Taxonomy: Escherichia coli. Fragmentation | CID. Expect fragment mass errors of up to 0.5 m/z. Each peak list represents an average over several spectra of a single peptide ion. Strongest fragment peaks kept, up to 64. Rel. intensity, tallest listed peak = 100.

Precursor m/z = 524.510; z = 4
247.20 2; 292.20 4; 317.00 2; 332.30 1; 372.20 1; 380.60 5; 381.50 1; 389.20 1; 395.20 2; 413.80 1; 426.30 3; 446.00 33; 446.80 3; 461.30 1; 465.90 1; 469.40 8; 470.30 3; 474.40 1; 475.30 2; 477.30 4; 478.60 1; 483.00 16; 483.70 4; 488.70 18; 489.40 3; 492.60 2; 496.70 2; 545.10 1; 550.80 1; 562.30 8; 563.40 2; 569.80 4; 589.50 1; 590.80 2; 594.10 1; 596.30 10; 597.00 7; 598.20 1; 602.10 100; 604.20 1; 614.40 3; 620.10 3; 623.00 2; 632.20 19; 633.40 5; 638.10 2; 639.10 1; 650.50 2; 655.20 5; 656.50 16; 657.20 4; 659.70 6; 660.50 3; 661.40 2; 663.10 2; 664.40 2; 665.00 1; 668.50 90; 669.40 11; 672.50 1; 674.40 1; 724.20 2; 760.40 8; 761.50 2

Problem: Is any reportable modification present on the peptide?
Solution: None.

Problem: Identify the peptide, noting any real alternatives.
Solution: GAYPGWQPDANSPVMHLVR [secure, 99%]

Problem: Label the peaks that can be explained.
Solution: 292.20 b3, 446.00 b5 or y12 3+, 488.70 y13 3+, 562.30 y10 2+, 602.10 y16 3+, 632.20 b6, 655.20 y5, 656.50 y17 3+, 668.50 y12 2+, 760.40 b7, 761.50 b7 M+1

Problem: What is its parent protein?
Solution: Cytosol non-specific dipeptidase (pepD, P15288), residues 394 to 412.

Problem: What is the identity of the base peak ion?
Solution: For m/z 602.10, the assignment is y16 3+: the last 16 residues (PGWQPDANSPVMHLVR), charge 3+.

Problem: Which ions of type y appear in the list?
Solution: y5, y10, y12, y13, y16 and y17.

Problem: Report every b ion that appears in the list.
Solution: b3, b6 and b7.